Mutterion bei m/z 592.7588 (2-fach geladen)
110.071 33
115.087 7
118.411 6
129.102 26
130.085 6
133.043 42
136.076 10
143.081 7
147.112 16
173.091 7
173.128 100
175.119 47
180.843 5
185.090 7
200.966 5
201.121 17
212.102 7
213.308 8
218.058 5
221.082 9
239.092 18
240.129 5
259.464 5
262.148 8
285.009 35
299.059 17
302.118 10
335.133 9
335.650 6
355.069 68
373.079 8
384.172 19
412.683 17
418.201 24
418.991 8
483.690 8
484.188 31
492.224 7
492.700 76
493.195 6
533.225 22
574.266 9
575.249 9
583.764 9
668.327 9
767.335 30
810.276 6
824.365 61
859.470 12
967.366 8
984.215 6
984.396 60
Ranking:
1) SIC(cam)GPHDQDR: 0.99
PTMs: carbamidomethylation on C3; Molecular formula: C46H73N17O18S; Precursor error: -0.8 ppm; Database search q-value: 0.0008; Observed mass: 1183.503 Da; Residues whose order the peaks leave open: S1-I2, Q8-D9
Fragment annotation:
a2+	173.128
y8++	492.700
y7+	824.365
y8+	984.396
y1+	175.119
imm C(cam)	133.043
imm H	110.071
y8-NH3++	484.188
y6+	767.335
y3+	418.201
y4+	533.225
y6++	384.172
b2+	201.121
y7++	412.683
p-H2O++	583.764
y8-NH3+	967.366
y8-H2O++	483.690
y5++	335.650
internal C(cam)G	218.058

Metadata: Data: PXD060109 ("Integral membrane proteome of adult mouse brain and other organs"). Sample: Mus musculus. Experimental condition: genotype: wild type; material: intestine; extract: integral membrane fraction (carbonate-extracted); time: adult. Protease for the digest: trypsin.